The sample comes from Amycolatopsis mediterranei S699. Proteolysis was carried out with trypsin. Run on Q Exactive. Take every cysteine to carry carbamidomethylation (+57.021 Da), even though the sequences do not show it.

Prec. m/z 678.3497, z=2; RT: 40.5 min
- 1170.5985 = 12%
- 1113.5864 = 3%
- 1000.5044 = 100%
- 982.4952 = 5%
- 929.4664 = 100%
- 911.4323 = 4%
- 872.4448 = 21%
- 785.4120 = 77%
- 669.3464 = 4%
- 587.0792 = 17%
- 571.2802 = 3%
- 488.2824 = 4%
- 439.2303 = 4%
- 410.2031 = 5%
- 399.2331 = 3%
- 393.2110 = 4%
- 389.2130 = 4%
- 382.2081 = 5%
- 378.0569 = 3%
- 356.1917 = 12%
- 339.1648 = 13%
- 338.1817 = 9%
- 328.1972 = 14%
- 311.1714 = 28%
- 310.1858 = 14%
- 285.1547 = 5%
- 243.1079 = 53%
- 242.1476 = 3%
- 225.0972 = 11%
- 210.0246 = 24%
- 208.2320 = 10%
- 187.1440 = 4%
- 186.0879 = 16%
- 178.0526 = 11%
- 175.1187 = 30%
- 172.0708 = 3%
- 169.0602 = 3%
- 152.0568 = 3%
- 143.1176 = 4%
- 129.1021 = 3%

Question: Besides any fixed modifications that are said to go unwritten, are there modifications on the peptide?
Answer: Modifications to report: none.

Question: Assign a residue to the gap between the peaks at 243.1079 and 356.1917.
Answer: The observed gap, 113.0838, agrees with the residue mass of leucine or isoleucine (L/I), 113.0841.

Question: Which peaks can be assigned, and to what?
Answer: b2-NH3+ 169.0602, int. NG 172.0708, y1+ 175.1187, b2+ 186.0879, b3-H2O+ 225.0972, int. GLA 242.1476, b3+ 243.1079, int. NGL 285.1547, a4+ 328.1972, b4-H2O+ 338.1817, b4-NH3+ 339.1648, b4+ 356.1917, y3+ 389.2130, y7++ 393.2110, b5-NH3+ 410.2031, y4+ 488.2824, b7+ 571.2802, p-H2O++ 669.3464, y7+ 785.4120, y8+ 872.4448, y9+ 929.4664, y10-H2O+ 982.4952, y10+ 1000.5044, y11+ 1113.5864, y12+ 1170.5985

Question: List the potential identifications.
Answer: ANGLAGSPAEVVDR
Estimated confidence: 98%

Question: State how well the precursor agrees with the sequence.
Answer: Since the calculated m/z is 678.3493, the error works out to +0.6 ppm.